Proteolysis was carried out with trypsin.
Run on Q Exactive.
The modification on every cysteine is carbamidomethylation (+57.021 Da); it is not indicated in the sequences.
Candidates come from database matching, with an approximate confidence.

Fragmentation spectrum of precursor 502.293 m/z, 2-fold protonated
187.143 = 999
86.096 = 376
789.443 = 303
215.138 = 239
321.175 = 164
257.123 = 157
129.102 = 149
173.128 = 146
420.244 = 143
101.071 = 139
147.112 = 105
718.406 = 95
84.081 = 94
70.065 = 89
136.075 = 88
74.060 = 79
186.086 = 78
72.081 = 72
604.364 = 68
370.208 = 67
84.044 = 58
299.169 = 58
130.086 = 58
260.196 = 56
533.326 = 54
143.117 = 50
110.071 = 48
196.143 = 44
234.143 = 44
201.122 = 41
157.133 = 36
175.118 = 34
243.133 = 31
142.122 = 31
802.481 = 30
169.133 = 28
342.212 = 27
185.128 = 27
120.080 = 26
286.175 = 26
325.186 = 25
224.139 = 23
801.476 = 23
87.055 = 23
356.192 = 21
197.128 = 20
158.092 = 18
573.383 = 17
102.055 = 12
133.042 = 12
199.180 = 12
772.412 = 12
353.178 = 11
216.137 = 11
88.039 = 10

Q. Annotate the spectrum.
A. 72.081: imm V, 74.060: a1+, 84.081: imm K-NH3, 86.096: imm L/I, 87.055: imm N, 129.102: y1-H2O+, 130.086: y1-NH3+, 147.112: y1+, 157.133: internal LA-CO, 158.092: internal AN-CO, 185.128: internal LA, 186.086: internal AN, 187.143: a2+, 197.128: b2-H2O+, 215.138: b2+, 234.143: y2+, 257.123: internal ANA, 286.175: b3+, 299.169: internal LAN, 321.175: y3+, 370.208: internal LANA, 420.244: y4+, 533.326: y5+, 604.364: y6+, 718.406: y7+, 772.412: y8-NH3+, 789.443: y8+

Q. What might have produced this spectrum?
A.
- TLANAIVSSK | 99%